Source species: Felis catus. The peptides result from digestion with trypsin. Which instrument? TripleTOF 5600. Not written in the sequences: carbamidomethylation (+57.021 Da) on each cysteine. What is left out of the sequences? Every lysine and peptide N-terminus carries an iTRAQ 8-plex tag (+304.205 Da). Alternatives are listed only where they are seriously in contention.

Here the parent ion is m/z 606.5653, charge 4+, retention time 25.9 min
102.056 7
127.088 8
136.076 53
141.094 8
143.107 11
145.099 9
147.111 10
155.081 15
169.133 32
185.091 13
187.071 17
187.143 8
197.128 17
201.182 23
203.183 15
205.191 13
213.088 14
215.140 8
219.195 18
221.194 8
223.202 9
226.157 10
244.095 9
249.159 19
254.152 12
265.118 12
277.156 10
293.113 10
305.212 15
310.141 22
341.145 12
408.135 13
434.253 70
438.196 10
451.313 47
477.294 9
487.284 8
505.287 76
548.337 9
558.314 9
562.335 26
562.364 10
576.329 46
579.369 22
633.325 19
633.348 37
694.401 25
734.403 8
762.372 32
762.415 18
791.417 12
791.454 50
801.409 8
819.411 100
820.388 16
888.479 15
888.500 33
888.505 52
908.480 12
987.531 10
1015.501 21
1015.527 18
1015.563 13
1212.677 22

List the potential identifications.
EAAGEGPVLYEDPPDQK
Chance of being right: 99%
Not ruled out: none

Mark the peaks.
immonium Y at 136.076; int(GP) at 155.081; int(PV-28) at 169.133; int(DP-28) at 185.091; int(GE) at 187.071; int(PV) at 197.128; int(DP) at 213.088; int(YE-28) at 265.118; int(YE) at 293.113; whole tag at 305.212; int(PDQ) at 341.145; int(YED) at 408.135; b1 at 434.253; int(PPDQ) at 438.196; y1 at 451.313; a2 at 477.294; b2-18 at 487.284; b2 at 505.287; a3 at 548.337; b3-18 at 558.314; b3 at 576.329; y2 at 579.369; b4 at 633.348; y3 at 694.401; a6 at 791.417; y4 at 791.454; b6-18 at 801.409; b6 at 819.411; y5 at 888.505; a8 at 987.531; b8 at 1015.527